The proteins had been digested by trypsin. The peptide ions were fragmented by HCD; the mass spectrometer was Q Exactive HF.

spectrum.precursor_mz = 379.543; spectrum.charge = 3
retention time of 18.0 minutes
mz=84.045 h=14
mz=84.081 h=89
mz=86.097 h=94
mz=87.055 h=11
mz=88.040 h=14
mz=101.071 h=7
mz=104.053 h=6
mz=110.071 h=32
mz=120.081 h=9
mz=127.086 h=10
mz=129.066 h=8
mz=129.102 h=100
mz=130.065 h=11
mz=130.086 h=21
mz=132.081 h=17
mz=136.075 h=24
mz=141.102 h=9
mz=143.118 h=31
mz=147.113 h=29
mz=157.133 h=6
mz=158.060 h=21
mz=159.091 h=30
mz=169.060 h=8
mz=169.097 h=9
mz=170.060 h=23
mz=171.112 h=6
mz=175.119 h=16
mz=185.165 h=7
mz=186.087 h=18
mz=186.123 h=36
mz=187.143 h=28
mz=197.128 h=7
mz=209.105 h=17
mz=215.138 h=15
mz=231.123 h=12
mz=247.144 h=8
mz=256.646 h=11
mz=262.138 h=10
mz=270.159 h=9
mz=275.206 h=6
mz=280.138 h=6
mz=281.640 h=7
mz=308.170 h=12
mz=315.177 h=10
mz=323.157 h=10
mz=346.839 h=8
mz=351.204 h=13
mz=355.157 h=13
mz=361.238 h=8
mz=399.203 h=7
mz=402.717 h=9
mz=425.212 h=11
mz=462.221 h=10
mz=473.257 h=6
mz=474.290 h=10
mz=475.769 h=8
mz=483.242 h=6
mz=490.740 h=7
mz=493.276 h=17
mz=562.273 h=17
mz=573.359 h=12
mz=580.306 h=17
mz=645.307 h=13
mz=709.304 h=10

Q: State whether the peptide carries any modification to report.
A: None.

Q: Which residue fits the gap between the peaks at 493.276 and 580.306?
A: Subtraction gives 87.030, which matches the residue mass of serine (S) (87.032).

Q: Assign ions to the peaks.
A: y1 +K 147.113, y2 +K 275.206, y4 +SM 493.276, y4 2+ 247.144, y5 +S 580.306, y8 2+ +KEI 475.769, b2 +WK 315.177, y1-H2O 129.102, y1-NH3 130.086, y7-H2O 2+ 402.717, immonium E-H2O 84.045, immonium K-NH3 84.081, immonium L/I 86.097, immonium M 104.053, immonium W 159.091

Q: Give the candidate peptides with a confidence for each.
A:
- WKEISSMKK (99%)

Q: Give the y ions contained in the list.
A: y1, y2, y4, y5 and y8.

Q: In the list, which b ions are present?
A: b2.

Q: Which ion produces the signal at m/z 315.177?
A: m/z 315.177, ion b2, the first 2 residues (WK), charge 1+.